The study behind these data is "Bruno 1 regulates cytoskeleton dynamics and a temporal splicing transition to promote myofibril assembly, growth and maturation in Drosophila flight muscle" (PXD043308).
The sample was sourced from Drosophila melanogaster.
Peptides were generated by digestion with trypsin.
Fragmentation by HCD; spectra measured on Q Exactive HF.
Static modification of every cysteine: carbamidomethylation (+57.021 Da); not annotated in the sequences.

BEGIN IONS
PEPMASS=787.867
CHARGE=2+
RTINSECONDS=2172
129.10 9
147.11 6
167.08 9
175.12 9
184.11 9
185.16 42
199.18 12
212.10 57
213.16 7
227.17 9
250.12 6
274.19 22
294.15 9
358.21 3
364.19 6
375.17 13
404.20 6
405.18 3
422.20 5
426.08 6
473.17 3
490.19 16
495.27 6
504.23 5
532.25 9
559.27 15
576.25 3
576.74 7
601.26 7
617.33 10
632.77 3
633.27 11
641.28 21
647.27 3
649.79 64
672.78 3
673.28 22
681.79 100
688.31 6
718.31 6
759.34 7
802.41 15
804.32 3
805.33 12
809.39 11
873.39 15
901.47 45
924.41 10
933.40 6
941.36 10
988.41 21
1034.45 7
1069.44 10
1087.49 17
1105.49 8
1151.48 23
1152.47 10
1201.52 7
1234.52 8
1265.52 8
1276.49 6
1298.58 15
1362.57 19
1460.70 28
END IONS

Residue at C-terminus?
That is lysine (K).

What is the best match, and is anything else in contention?
1. LVPNYDNAEHQM(+15.99)K: 0.99

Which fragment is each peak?
y1-H2O	129.10
y1	147.11
a2	185.16
b2	213.16
y2	294.15
y3-CH4SO	358.21
PNY internal	375.17
y3-H2O	404.20
y3-NH3	405.18
y3	422.20
PNYD internal	490.19
y4-CH4SO	495.27
y4	559.27
y9 2+	576.25
y10-CH4SO 2+	601.26
y10 2+	633.27
y11-CH4SO 2+	649.79
y11-H2O 2+	672.78
y11-NH3 2+	673.28
y11 2+	681.79
y5	688.31
y6	759.34
y7-CH4SO	809.39
y7	873.39
y8-CH4SO	924.41
y8	988.41
y9	1151.48
y10-CH4SO	1201.52
y10	1265.52
y11-CH4SO	1298.58
y11	1362.57

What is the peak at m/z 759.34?
m/z 759.34: y6, the last 6 residues (AEHQMK), charge 1+.

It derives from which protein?
Basigin, isoform G (Bsg, Q7KTJ7), residues 402 to 414.

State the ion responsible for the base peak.
The m/z 681.79 peak is y11 2+, meaning the last 11 residues (PNYDNAEHQMK), charge 2+.

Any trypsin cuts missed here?
There are none.